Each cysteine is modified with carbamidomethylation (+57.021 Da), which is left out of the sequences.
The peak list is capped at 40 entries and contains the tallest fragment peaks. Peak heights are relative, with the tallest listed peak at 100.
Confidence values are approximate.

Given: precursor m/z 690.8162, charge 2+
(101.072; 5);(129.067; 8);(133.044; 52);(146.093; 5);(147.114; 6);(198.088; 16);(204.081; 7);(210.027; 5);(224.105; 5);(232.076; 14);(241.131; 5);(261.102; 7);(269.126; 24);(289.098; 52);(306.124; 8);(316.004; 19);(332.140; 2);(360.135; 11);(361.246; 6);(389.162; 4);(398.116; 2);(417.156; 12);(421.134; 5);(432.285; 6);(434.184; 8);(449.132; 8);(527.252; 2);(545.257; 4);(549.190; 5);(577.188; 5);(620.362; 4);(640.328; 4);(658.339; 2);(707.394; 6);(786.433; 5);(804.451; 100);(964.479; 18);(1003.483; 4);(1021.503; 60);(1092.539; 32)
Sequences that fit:
* GACAGCPSSTATLK [near certain, 99%]
Modified residues: only the fixed ones | Molecular formula: C54H93N17O21S2 | Error: +0.4 ppm | Bond coverage: 10 of 13 | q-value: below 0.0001
Identified fragments: 101.07 (a2), 129.07 (b2), 133.04 (immonium C(cam)), 147.11 (y1), 204.08 (internal-AC-CO), 232.08 (internal-AC), 261.10 (a3), 289.10 (b3), 332.14 (a4), 360.14 (b4), 361.25 (y3), 389.16 (a5), 417.16 (b5), 432.29 (y4), 449.13 (internal-CAGC), 545.26 (internal-PSSTAT), 549.19 (a6), 577.19 (b6), 620.36 (y6), 707.39 (y7), 786.43 (y8-H2O), 804.45 (y8), 964.48 (y9), 1003.48 (y10-H2O), 1021.50 (y10), 1092.54 (y11)

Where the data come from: Enzyme used for proteolysis: trypsin. The spectra were recorded on Q Exactive.